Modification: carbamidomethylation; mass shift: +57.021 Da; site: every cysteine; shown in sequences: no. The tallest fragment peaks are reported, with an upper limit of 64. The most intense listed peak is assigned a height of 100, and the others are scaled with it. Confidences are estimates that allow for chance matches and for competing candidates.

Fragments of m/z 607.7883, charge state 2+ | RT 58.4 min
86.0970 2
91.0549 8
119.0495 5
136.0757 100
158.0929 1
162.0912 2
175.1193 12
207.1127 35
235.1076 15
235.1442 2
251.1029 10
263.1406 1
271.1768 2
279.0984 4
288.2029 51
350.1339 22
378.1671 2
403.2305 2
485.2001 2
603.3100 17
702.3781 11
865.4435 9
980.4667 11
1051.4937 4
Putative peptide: YADYVAEDIR
Match confidence: 99%
Could also be: nothing close
Mods: none
Molecular formula: C54H79N13O19
Calculated mass: 1213.5615 Da
Error: +0.4 ppm
Explained intensity: 94%
Cleavages seen: 7 of 9
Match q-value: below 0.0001
Observed mass: 1213.562 Da
Fragment assignments: 86.0970 -> L/I immonium, 136.0757 -> Y immonium, 158.0929 -> y1-NH3+, 175.1193 -> y1+, 207.1127 -> a2+, 235.1076 -> b2+, 235.1442 -> internal-YV-CO, 251.1029 -> internal-DY-CO, 263.1406 -> internal-YV, 271.1768 -> y2-NH3+, 279.0984 -> internal-DY, 288.2029 -> y2+, 350.1339 -> b3+, 378.1671 -> internal-DYV, 403.2305 -> y3+, 603.3100 -> y5+, 702.3781 -> y6+, 865.4435 -> y7+, 980.4667 -> y8+

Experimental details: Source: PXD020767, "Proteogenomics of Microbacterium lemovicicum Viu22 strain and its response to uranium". Source species: Microbacterium sp. LEw-1055. Conditions of this sample: strain: Viu22. enzyme=trypsin. The instrument was Q Exactive HF.